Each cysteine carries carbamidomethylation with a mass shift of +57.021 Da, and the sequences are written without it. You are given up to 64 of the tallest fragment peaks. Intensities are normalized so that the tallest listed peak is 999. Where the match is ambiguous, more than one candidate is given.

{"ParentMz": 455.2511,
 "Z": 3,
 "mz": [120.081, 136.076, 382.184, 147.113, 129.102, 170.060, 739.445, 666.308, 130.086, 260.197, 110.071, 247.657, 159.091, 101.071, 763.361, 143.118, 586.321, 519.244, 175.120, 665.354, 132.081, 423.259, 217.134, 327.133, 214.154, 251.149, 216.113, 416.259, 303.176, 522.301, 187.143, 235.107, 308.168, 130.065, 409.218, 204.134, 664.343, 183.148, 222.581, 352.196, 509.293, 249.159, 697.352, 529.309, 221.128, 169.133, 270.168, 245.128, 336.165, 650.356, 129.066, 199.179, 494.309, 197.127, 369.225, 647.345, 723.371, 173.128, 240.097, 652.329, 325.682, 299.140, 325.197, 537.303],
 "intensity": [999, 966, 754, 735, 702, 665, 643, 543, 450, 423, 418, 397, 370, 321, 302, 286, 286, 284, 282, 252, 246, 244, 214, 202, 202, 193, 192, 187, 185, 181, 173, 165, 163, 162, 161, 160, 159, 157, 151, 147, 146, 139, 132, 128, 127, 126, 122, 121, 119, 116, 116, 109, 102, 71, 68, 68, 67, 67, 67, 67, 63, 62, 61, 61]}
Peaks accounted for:
y1 +K	147.113
y2 +I	260.197
y3 +Y	423.259
y4 +Y	586.321
b3 +TLH	352.196
b4 +G	409.218
b5 +L	522.301
b6 +Q	650.356
b6++	325.682
y1-H2O	129.102
y1-NH3	130.086
y5-NH3	697.352
b2-H2O	197.127
a2	187.143
a5	494.309
internal LHG	308.168
immonium Q	101.071
immonium H	110.071
immonium Y	136.076
Candidate sequences:
  TLHGLQQYYIK: 0.99
Elemental formula: C64H98N16O17
Calculated monoisotopic mass: 1362.7296 Da
Precursor error: +1.4 ppm
Explained intensity: 36%
Bonds covered: 8 of 10
Measured neutral mass: 1362.731 Da

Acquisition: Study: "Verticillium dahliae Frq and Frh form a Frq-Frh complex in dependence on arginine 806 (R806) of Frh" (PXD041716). The biological material was derived from Verticillium dahliae JR2. Conditions of this sample: strain: JR2; material: mycelium; medium: simulated xylem medium; time: 2 days; extract: GFP pull-down eluate. Digestion was done with trypsin. The data come from Q Exactive HF. These are deconvoluted peaks, so an ion of higher charge, the precursor included, can appear at its 1+ m/z.